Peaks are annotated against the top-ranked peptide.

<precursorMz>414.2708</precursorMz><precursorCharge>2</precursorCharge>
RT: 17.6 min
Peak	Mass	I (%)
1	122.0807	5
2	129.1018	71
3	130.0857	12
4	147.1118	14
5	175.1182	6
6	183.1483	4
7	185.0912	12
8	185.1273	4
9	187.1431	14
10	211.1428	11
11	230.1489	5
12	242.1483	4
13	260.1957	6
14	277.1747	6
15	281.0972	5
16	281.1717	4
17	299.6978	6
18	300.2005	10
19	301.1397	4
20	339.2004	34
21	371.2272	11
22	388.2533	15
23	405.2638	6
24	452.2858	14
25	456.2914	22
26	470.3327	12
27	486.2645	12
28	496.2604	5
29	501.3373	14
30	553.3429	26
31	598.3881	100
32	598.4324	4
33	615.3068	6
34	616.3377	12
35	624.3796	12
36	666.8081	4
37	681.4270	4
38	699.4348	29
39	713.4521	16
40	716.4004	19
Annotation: 147.1118 is y1 +K, 260.1957 is y2 +L, 388.2533 is y3 +Q, 501.3373 is y4 +L, 598.3881 is y5 +P, 299.6978 is y5^2+, 699.4348 is y6 +T, 230.1489 is b2 +KT, 681.4270 is b6, 129.1018 is y1-H2O, 130.0857 is y1-NH3, 371.2272 is y3-NH3, 405.2638 is precursor-H2O^2+, 339.2004 is int(PLQ), 452.2858 is int(PLQL)
Peptide: KTPLQLK
Est. probability: 0.99
Lower-ranked matches: none in contention
Chemical formula: C38H70N10O10 | Precursor error: -0.7 ppm | Backbone bonds with an ion: 6 of 6 | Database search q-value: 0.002 | Protein match: Dynein axonemal intermediate chain 4 (SS50377_13409, V6M0E5) | Residues: 302-308 | Protein's organism: Spironucleus salmonicida | Neutral mass: 826.527 Da

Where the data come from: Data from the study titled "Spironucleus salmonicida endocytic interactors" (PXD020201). In terms of species, the sample is from Spironucleus salmonicida. Peptides were produced with trypsin as the protease. Instrument | Orbitrap Fusion Lumos.